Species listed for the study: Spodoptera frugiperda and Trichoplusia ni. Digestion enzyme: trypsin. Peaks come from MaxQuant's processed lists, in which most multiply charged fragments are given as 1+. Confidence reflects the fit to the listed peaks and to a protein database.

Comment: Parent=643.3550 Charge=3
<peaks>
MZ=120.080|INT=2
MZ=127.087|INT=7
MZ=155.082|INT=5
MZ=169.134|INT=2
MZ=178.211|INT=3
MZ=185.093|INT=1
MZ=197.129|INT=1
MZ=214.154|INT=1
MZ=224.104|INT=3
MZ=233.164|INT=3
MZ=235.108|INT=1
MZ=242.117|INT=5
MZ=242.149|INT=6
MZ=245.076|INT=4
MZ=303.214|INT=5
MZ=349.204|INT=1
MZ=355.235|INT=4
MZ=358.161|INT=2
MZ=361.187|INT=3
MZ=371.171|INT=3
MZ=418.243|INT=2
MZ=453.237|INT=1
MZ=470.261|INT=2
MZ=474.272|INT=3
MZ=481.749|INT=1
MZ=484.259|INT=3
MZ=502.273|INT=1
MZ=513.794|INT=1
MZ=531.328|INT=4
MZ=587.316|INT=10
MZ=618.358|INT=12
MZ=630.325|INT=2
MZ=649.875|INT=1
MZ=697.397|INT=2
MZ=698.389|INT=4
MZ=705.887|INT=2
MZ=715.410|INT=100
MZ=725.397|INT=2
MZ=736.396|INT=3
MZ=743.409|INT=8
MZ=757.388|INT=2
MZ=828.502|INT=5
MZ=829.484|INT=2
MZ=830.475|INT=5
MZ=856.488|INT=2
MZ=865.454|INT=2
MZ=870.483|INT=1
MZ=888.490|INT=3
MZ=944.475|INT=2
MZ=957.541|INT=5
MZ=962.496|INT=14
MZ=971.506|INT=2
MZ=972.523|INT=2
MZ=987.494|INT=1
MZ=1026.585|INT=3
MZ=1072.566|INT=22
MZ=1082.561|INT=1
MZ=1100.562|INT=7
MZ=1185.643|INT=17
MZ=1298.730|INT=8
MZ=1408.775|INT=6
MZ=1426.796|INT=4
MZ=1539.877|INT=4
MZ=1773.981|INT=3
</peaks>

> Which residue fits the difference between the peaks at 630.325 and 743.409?
The observed gap, 113.084, agrees with the residue mass of leucine or isoleucine (L/I), 113.084.

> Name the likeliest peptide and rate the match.
GPSFIQLIDELPSLN[Deamidated]RK
Confidence: firm
Alternative assignments: nothing close

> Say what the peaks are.
303.21 y2
418.24 y3
531.33 y4
618.36 y5
715.41 y6
828.50 y7
957.54 y8
1072.57 y9
1185.64 y10
1298.73 y11
649.88 y11^2
1426.80 y12
1539.88 y13
1773.98 y15
155.08 b2
242.12 b3
502.27 b5
630.33 b6
743.41 b7
856.49 b8
1100.56 b10
697.40 y6-18
698.39 y6-17
349.20 y6-18^2
470.26 y8-18^2
1408.78 y12-18
224.10 b3-18
371.17 b4-18
484.26 b5-18
725.40 b7-18
1082.56 b10-18
127.09 a2
474.27 a5
185.09 int. PS
214.15 int. IQ-28
235.11 int. SF
242.15 int. IQ
245.08 int. DE
355.24 int. IQL
358.16 int. IDE
120.08 imm. F

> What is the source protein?
Eukaryotic peptide chain release factor GTP-binding subunit ERF3A isoform X1 (LOC118264000, A0A2H1VE87, Spodoptera frugiperda), residues 424 to 440 (shared; other genes: 1).